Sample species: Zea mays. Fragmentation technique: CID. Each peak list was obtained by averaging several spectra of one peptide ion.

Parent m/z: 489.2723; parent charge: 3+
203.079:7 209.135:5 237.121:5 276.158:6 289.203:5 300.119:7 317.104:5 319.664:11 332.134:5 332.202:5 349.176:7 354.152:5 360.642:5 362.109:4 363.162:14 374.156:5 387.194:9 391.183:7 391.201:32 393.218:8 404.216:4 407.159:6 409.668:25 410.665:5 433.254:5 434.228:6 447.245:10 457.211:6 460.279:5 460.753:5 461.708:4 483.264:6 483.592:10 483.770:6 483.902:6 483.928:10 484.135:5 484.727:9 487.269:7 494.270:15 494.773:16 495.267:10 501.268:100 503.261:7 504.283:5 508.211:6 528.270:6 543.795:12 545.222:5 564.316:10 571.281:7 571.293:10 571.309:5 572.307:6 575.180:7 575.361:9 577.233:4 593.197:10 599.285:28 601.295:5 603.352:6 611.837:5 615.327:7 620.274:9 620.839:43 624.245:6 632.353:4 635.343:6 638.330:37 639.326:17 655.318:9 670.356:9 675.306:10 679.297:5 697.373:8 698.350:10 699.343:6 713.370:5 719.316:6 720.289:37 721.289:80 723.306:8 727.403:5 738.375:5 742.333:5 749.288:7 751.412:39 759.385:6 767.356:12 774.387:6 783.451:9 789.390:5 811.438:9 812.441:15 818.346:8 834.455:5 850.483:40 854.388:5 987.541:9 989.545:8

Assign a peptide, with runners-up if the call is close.
QPPGVHVLHPQTR (secure, 99%)

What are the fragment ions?
m/z 276.158: y2
m/z 319.664: y5++
m/z 349.176: b7-H2O++
m/z 363.162: b4-NH3
m/z 387.194: y3-NH3
m/z 391.201: int PGVH
m/z 393.218: int GVHV
m/z 404.216: y3
m/z 483.264: b9++
m/z 483.592: prec-NH3+++
m/z 483.770: b9++ iso1
m/z 483.928: prec-NH3+++ iso1
m/z 487.269: int HVLH
m/z 494.270: y8++
m/z 494.773: y8++ iso1
m/z 495.267: y8++ iso2
m/z 501.268: y4
m/z 543.795: y9++
m/z 572.307: y10++
m/z 599.285: b6-NH3
m/z 603.352: int PGVHVL
m/z 611.837: y11-H2O++
m/z 620.839: y11++
m/z 638.330: y5
m/z 639.326: y5 iso1
m/z 697.373: b7-H2O
m/z 698.350: b7-NH3
m/z 699.343: b7-NH3 iso1
m/z 751.412: y6
m/z 811.438: b8-NH3
m/z 850.483: y7
m/z 987.541: y8

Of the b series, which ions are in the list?
b9.

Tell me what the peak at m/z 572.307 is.
Peak at m/z 572.307, assigned y10++: the last 10 residues (GVHVLHPQTR), charge 2+.